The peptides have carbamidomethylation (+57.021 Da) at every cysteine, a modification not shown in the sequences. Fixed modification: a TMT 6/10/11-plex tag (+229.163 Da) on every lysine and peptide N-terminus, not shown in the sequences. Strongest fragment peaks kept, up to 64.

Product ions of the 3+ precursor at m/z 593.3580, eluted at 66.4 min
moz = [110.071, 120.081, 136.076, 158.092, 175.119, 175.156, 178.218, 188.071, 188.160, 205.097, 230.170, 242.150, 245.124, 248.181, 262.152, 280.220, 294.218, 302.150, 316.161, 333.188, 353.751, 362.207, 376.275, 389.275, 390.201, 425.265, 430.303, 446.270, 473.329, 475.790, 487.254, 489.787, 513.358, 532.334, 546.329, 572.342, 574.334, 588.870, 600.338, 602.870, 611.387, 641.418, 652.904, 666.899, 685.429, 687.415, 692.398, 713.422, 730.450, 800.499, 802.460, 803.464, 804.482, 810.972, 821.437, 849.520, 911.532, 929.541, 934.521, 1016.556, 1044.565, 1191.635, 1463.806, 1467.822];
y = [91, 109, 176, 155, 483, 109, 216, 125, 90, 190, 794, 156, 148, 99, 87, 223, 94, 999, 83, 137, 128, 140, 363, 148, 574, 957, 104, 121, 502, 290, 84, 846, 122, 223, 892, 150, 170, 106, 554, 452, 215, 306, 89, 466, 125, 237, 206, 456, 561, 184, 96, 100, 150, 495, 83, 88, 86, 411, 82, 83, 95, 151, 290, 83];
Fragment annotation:
425.265,b3++
546.329,b5++
489.787,b4++
230.170,intact tag
175.119,y1
666.899,b7++
602.870,b6++
929.541,y8
687.415,y6
800.499,y7
574.334,y5
158.092,y1-NH3
1191.635,y10
245.124,y2-NH3
333.188,y3
446.270,y4
120.081,imm. F
1044.565,y9
294.218,b1++
849.520,b3
262.152,y2
911.532,y8-H2O
316.161,y3-NH3
Match: KFDELLQLASR
Estimated confidence: very high, 99%
PTMs: only the fixed ones
Molecular formula: C75[13C]8H138N18[15N]2O22
Intensity explained: 44%
Bond coverage: 10 of 10
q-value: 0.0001
From protein: 4'-phosphopantetheine phosphatase (Pank4, Q80YV4)
Protein positions: 234-244
Species: Mus musculus
Observed mass: 1777.052 Da

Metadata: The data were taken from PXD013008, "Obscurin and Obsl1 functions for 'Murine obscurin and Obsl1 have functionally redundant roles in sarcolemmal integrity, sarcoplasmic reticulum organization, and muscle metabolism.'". The biological source of the sample is Mus musculus. Recorded for this sample: run type: fraction series; material: soleus muscle. The enzyme used for digestion was trypsin. The spectra come from LTQ Orbitrap Elite, and fragmentation was by HCD.